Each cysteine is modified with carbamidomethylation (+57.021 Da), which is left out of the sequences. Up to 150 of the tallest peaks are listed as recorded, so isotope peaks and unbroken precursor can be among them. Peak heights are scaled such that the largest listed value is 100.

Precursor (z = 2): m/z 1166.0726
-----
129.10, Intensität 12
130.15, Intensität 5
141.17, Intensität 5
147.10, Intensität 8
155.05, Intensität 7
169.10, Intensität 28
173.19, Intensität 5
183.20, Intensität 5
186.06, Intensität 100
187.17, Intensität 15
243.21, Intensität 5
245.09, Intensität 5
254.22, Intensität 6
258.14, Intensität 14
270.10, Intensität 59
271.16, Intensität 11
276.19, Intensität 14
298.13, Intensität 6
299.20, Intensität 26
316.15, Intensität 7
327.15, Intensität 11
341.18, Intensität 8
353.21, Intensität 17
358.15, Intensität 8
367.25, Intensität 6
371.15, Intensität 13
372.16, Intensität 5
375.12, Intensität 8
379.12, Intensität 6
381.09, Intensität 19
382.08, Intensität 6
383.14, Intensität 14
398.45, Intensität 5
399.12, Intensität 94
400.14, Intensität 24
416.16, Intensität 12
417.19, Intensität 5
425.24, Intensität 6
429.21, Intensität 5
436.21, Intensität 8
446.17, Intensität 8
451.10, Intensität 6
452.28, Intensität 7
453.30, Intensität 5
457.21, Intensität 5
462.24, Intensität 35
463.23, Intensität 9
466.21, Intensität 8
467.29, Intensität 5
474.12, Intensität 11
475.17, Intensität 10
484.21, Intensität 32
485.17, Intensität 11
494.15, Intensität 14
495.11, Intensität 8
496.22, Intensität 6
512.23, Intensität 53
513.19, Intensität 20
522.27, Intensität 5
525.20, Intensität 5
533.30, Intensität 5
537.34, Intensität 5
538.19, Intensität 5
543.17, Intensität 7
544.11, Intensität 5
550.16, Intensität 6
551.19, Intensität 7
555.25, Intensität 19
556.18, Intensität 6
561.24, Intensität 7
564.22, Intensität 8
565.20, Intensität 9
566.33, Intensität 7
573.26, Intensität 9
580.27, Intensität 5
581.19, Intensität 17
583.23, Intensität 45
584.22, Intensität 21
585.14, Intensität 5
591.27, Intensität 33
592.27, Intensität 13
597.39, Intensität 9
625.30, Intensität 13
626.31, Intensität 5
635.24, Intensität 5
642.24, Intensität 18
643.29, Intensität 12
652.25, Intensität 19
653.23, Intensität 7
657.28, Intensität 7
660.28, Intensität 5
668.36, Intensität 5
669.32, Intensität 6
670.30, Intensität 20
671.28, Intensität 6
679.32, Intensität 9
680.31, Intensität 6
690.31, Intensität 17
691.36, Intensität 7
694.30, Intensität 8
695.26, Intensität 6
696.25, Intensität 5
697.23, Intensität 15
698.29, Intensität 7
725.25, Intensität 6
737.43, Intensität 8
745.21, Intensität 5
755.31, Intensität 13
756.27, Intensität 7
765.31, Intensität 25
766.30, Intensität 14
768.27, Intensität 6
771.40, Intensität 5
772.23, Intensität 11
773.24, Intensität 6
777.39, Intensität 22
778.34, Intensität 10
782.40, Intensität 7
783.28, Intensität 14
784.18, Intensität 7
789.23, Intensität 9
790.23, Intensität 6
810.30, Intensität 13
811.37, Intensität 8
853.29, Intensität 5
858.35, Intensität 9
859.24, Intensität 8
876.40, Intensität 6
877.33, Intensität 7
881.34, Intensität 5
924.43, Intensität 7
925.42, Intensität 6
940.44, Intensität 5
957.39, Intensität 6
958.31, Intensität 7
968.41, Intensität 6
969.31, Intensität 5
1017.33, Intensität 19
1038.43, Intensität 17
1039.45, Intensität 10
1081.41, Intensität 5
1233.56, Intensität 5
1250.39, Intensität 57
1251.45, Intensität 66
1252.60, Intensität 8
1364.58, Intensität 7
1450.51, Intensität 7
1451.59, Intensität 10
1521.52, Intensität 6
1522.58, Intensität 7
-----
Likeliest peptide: GQLPGDEIASLPDNFSVESVEK [99%]
Elemental formula: C101H159N25O38
Monoisotopic mass: 2330.1278 Da
Precursor error: +1.2 ppm
Explained intensity: 31%
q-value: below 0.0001
Precursor neutral mass: 2330.131 Da
Matched peaks:
mz,ion
129.10,y1-18
147.10,y1
169.10,b2-17
186.06,b2
258.14,y2-18
276.19,y2
299.20,b3
358.15,y3-17
375.12,y3
379.12,b4-17
425.24,a5
436.21,b5-17
462.24,y4
463.23,y4 iso1
550.16,b6-18
551.19,b6-17
573.26,y5-18
591.27,y5
592.27,y5 iso1
669.32,a7
679.32,b7-18
690.31,y6
691.36,y6 iso1
697.23,b7
698.29,b7 iso1
777.39,y7
778.34,y7 iso1
782.40,a8
810.30,b8
811.37,b8 iso1
881.34,b9
924.43,y8
940.44,a10
968.41,b10
1038.43,y9
1039.45,y9 iso1
1233.56,y11-17
1250.39,y11

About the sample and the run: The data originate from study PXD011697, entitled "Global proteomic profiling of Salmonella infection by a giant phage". The sample was obtained from Salmonella phage SPN3US. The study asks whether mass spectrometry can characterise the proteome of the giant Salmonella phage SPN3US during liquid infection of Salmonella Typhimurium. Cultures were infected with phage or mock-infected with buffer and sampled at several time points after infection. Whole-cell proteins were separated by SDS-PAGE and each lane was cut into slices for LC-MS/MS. The sample: material: cells; medium: M9CA medium with glucose. The digesting enzyme was trypsin. Instrument | Orbitrap Fusion Lumos. MS2 resolution: low (0.5 m/z tolerance).